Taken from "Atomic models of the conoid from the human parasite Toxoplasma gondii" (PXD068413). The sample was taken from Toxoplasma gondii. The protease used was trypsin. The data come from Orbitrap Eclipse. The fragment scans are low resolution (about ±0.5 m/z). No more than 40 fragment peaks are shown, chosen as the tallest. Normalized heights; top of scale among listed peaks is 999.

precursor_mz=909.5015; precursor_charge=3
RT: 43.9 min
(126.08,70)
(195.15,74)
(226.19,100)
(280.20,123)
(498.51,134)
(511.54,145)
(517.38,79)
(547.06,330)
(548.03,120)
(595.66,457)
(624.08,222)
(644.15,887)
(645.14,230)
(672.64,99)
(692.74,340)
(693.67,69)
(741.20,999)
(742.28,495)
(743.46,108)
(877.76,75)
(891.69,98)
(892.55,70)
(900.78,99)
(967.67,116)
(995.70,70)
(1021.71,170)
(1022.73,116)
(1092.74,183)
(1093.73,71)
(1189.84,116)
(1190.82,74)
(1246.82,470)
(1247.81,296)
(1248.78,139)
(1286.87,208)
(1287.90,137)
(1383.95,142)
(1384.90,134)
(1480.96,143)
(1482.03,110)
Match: AAHPKPPPPQPQPPPPPPPGSLGAIQR (90%)
PTMs: none
Calculated mass: 2725.4816 Da
Mass error: +0.4 ppm
Intensity explained: 76%
Backbone bonds with an ion: 8 of 26
Source protein: ATP-dependent metallopeptidase HflB subfamily protein (TGME49_202630, S8F993)
Protein positions: 399-425
Taxon: Toxoplasma gondii
Measured neutral mass: 2725.483 Da
Explained peaks: 995.70 -> y10; 498.51 -> y10^2; 1092.74 -> y11; 547.06 -> y11^2; 1189.84 -> y12; 595.66 -> y12^2; 1286.87 -> y13; 644.15 -> y13^2; 1383.95 -> y14; 692.74 -> y14^2; 1480.96 -> y15; 741.20 -> y15^2; 280.20 -> b3; 1021.71 -> b10; 511.54 -> b10^2; 1246.82 -> b12; 624.08 -> b12^2; 672.64 -> b13^2; 1022.73 -> b10+i; 1093.73 -> y11+i; 1190.82 -> y12+i; 1247.81 -> b12+i; 1287.90 -> y13+i; 1384.90 -> y14+i; 1482.03 -> y15+i